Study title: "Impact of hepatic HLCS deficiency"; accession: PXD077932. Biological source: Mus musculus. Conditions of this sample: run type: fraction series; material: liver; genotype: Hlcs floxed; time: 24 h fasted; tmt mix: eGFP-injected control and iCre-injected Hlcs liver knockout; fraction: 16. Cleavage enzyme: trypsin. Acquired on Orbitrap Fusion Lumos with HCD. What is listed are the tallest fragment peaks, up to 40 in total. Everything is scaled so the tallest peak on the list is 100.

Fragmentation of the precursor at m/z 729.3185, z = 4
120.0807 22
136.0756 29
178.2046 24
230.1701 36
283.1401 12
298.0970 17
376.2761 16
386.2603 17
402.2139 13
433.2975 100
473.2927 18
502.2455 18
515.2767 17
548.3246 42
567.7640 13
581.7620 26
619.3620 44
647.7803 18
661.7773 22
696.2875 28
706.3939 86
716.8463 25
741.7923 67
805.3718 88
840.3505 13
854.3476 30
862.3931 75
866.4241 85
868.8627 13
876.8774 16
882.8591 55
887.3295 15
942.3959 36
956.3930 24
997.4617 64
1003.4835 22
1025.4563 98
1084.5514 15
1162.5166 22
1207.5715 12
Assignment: (+229.16)-GVSC(+57.02)GDGYHC(+57.02)C(+57.02)PQGFHC(+57.02)SADGK(+229.16) 0.99
Modified residues: a TMT 6/10/11-plex tag on the N-terminus, carbamidomethylation on C4, carbamidomethylation on C10, carbamidomethylation on C11, carbamidomethylation on C17 and a TMT 6/10/11-plex tag on K22
Calculated monoisotopic mass: 2913.2457 Da
Mass error: -0.3 ppm
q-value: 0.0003
From protein: Progranulin (Grn, P28798)
Protein positions: 89-110
Organism: Mus musculus
Observed mass: 2913.245 Da
Order taken from the database: G1-V2, C4-D6, P12-Q13
Fragment matches:
Imm-F: 120.0807
Imm-Y: 136.0756
intact tag: 230.1701
int. PQG: 283.1401
int. HC(+57.02): 298.0970
y1: 376.2761
b2: 386.2603
y2: 433.2975
b3: 473.2927
y7 2+: 502.2455
y3: 548.3246
b9 2+: 581.7620
y4: 619.3620
b10 2+: 661.7773
y5: 706.3939
y11 2+: 716.8463
b11 2+: 741.7923
b6: 805.3718
b13 2+: 854.3476
b7: 862.3931
y6: 866.4241
y13 2+: 876.8774
b14 2+: 882.8591
b15 2+: 956.3930
a8: 997.4617
y7: 1003.4835
b8: 1025.4563
b9: 1162.5166
y9: 1207.5715